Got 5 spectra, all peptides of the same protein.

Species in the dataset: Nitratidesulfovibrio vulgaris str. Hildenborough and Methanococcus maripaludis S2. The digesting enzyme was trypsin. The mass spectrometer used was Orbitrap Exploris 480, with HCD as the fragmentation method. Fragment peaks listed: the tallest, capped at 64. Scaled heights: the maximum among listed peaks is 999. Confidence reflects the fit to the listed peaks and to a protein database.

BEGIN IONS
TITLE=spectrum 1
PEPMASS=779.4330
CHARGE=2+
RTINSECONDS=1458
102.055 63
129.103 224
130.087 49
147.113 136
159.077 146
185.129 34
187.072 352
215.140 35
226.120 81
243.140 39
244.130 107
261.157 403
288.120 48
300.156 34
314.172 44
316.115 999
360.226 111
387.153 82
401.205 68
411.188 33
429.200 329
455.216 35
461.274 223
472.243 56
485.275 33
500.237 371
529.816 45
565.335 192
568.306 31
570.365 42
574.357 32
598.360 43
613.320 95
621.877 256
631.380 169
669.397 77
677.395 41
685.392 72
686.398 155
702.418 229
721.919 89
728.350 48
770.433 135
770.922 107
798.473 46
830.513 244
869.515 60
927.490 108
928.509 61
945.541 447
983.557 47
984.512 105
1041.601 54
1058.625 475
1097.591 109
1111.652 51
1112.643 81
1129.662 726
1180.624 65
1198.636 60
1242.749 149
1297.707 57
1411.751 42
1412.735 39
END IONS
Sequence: DAEIALDKAGITVNK
Confidence: 99%
Peak assignments:
102.055	Imm-E
129.103	y1-H2O
130.087	y1-NH3
147.113	y1
159.077	a2
185.129	int(IA)
187.072	b2
215.140	int(IT)
244.130	y2-NH3
261.157	y2
288.120	a3
300.156	int(ALD)
314.172	int(AEI)
316.115	b3
360.226	y3
401.205	a4
411.188	b4-H2O
429.200	b4
461.274	y4
472.243	a5
500.237	b5
529.816	y10 2+
565.335	y11 2+
574.357	y5
613.320	b6
621.877	y12 2+
631.380	y6
677.395	y13-H2O 2+
685.392	y7-NH3
686.398	y13 2+
702.418	y7
721.919	y14 2+
728.350	b7
770.433	precursor-H2O 2+
770.922	precursor-NH3 2+
830.513	y8
927.490	b9
928.509	y9-NH3
945.541	y9
984.512	b10
1041.601	y10-NH3
1058.625	y10
1097.591	b11
1111.652	y11-H2O
1112.643	y11-NH3
1129.662	y11
1180.624	b12-H2O
1198.636	b12
1242.749	y12
1297.707	b13
1411.751	b14

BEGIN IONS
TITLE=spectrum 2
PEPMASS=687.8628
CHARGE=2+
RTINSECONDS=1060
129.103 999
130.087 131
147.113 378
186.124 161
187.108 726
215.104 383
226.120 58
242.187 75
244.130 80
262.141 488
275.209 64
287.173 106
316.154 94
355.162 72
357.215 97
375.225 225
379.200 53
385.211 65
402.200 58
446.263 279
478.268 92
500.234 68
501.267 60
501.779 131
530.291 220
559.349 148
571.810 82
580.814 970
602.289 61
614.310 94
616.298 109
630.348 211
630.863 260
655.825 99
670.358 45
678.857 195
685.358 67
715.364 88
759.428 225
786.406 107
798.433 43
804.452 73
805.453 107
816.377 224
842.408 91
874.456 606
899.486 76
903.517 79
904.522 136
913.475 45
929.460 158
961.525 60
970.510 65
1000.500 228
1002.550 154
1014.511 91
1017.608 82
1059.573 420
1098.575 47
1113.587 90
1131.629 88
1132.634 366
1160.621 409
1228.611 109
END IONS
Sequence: DVTGKDAEIALDK
Confidence: 99%
Peak assignments:
129.103	y1-H2O
130.087	y1-NH3
147.113	y1
186.124	int(GK)
187.108	a2
215.104	b2
244.130	y2-H2O
262.141	y2
287.173	int(TGK)
316.154	b3
355.162	b4-H2O
357.215	y3-H2O
375.225	y3
385.211	int(AEIA)
402.200	int(TGKD)
446.263	y4
501.267	b5
501.779	y9 2+
530.291	y10 2+
559.349	y5
571.810	y11-H2O 2+
580.814	y11 2+
616.298	b6
630.348	y12 2+
678.857	precursor-H2O 2+
759.428	y7
816.377	b8
874.456	y8
929.460	b9
1000.500	b10
1002.550	y9
1059.573	y10
1113.587	b11
1160.621	y11
1228.611	b12

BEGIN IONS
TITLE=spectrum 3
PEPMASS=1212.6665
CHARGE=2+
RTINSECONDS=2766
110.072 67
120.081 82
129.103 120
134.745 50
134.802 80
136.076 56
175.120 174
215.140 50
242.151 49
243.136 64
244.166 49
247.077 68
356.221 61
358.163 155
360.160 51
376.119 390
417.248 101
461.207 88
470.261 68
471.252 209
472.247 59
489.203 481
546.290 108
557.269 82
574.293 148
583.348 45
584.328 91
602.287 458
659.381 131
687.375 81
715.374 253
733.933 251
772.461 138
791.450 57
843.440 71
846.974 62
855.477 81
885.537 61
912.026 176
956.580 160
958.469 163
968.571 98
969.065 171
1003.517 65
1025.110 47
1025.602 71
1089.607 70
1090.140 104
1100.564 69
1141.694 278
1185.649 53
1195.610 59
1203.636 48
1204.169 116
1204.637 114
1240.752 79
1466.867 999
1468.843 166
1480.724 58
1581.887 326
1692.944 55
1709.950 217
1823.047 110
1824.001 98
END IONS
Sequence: MDELLLQDPEVGKAIILEIER
Confidence: 99%
Peak assignments:
175.120	y1
215.140	int(EL-CO)
242.151	int(LQ)
243.136	int(EL)
247.077	b2
356.221	int(ELL)
358.163	int(DEL)
376.119	b3
417.248	y3
461.207	a4
470.261	int(LLQD)
489.203	b4
546.290	y4
574.293	a5
602.287	b5
659.381	y5
687.375	a6
715.374	b6
733.933	y13 2+
772.461	y6
791.450	y14 2+
843.440	b7
846.974	y15-NH3 2+
855.477	y15 2+
885.537	y7
912.026	y16 2+
956.580	y8
958.469	b8
968.571	y17 2+
969.065	y17 2+ 13C
1025.110	y18 2+
1141.694	y10
1203.636	precursor-H2O 2+
1240.752	y11
1466.867	y13
1581.887	y14
1692.944	y15-NH3
1709.950	y15
1823.047	y16

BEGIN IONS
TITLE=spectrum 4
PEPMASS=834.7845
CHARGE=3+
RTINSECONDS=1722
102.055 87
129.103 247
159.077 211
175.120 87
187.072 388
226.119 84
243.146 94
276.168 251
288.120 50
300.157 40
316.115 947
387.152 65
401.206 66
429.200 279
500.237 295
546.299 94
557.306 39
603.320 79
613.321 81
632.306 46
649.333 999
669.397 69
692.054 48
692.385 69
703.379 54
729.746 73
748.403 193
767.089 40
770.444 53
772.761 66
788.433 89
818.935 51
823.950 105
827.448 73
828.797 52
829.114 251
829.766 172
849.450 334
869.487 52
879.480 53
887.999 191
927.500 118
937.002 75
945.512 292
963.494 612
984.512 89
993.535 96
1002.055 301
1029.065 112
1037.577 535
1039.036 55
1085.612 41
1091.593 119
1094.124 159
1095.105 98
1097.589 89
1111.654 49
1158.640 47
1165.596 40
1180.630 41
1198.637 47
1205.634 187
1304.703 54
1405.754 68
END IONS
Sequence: DAEIALDKAGITVNKNTVPFETR
Confidence: 99%
Peak assignments:
102.055	Imm-E
159.077	a2
175.120	y1
187.072	b2
243.146	int(NK)
276.168	y2
288.120	a3
300.157	int(ALD)
316.115	b3
401.206	a4
429.200	b4
500.237	b5
546.299	y9 2+
603.320	y10 2+
613.321	b6
632.306	y5-NH3
649.333	y5
703.379	y12 2+
729.746	y20 3+
748.403	y6
772.761	y21 3+
788.433	y14 2+
818.935	b16-NH3 2+
823.950	y15 2+
827.448	b16 2+
829.114	precursor-NH3 3+
849.450	y7
879.480	y16-NH3 2+
887.999	y16 2+
927.500	b18 2+
937.002	y17-NH3 2+
945.512	y17 2+
963.494	y8
984.512	b10
993.535	y18-NH3 2+
1002.055	y18 2+
1029.065	y19-NH3 2+
1037.577	y19 2+
1085.612	y20-NH3 2+
1091.593	y9
1094.124	y20 2+
1097.589	b11
1158.640	y21 2+
1180.630	b12-H2O
1198.637	b12
1205.634	y10
1304.703	y11
1405.754	y12

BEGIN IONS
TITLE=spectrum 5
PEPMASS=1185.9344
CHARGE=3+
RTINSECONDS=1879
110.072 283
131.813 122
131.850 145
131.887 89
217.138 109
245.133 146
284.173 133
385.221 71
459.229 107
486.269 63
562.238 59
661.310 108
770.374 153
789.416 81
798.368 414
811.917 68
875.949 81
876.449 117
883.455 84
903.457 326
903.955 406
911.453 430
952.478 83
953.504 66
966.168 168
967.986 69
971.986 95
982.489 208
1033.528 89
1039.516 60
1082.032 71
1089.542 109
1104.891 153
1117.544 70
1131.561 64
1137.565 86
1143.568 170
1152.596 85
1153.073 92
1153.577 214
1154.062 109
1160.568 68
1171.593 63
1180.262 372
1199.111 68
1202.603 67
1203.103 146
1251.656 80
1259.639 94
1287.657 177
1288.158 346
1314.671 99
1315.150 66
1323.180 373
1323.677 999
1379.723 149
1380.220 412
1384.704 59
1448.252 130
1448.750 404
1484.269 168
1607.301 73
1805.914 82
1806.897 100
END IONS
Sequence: LMVDMAHIAGLVAAGYHPSPVQHAHYTTTTTHK
Confidence: 99%
Peak assignments:
110.072	Imm-H
217.138	a2
245.133	b2
284.173	y2
385.221	y3
459.229	b4
486.269	y4
661.310	b6
770.374	a7
789.416	y7
798.368	b7
875.949	b17 2+
876.449	b17 2+ 13C
883.455	a8
903.457	y16 2+
903.955	y16 2+ 13C
911.453	b8
952.478	y8
967.986	b19 2+
971.986	y17 2+
982.489	b9
1039.516	b10
1082.032	y19 2+
1089.542	y9
1117.544	y20 2+
1143.568	y10-NH3
1152.596	b11
1153.073	y21 2+
1153.577	y21 2+ 13C
1160.568	y10
1180.262	precursor-NH3 3+
1202.603	y22 2+
1203.103	y22 2+ 13C
1251.656	b12
1287.657	y24 2+
1288.158	y24 2+ 13C
1314.671	y25-NH3 2+
1323.180	y25 2+
1323.677	y25 2+ 13C
1379.723	y26 2+
1380.220	y26 2+ 13C
1448.252	y27 2+
1448.750	y27 2+ 13C
1805.914	y16

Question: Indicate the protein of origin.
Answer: Serine hydroxymethyltransferase (glyA, Q72CT0, Nitratidesulfovibrio vulgaris).

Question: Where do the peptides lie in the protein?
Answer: MDELLLQDPEVGKAIILEIER (1-21), LMVDMAHIAGLVAAGYHPSPVQHAHYTTTTTHK (194-226), DVTGKDAEIALDK (321-333), DAEIALDKAGITVNK (326-340), DAEIALDKAGITVNKNTVPFETR (326-348).

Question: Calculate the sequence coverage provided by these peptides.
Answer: Residues covered: 82; residues in the protein: 412; coverage: 20%.